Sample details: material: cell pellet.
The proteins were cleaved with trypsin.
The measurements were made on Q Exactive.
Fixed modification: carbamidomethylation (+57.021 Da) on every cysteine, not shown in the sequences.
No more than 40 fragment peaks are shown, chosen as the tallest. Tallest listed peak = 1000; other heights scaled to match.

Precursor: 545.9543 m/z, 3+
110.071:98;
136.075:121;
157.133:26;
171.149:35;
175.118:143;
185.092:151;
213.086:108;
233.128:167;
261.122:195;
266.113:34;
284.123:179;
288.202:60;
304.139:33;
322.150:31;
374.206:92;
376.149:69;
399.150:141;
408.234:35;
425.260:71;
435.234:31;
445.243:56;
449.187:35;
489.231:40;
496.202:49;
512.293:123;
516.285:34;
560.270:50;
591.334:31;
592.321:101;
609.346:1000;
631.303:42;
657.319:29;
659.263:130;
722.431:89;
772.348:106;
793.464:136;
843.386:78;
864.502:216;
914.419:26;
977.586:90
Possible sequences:
1. DPADPYIAAIPSHLR (95%)
Modified residues: none
Molecular formula: C74H114N20O22
Calculated mass: 1634.8417 Da
Precursor error: -0.4 ppm
Bond coverage: 13 of 14
Source protein: DUF5940 domain-containing protein (HMPREF9195_01244, A0AA87TGM3)
Location: 34-48
Stretches of unproven order: D1-P2
Fragment ions: 175.12 y1+, 288.20 y2+, 425.26 y3+, 512.29 y4+, 609.35 y5+, 722.43 y6+, 793.46 y7+, 864.50 y8+, 977.59 y9+, 213.09 b2+, 284.12 b3+, 399.15 b4+, 496.20 b5+, 659.26 b6+, 772.35 b7+, 843.39 b8+, 914.42 b9+, 408.23 y3-NH3+, 591.33 y5-H2O+, 592.32 y5-NH3+, 266.11 b3-H2O+, 185.09 a2+, 233.13 int PY-CO, 261.12 int PY, 304.14 int PSH-H2O, 322.15 int PSH, 374.21 int PYI, 376.15 int DPY, 435.23 int IPSH, 445.24 int PYIA, 489.23 int DPYI, 657.32 int PADPYI, 110.07 imm. H, 136.08 imm. Y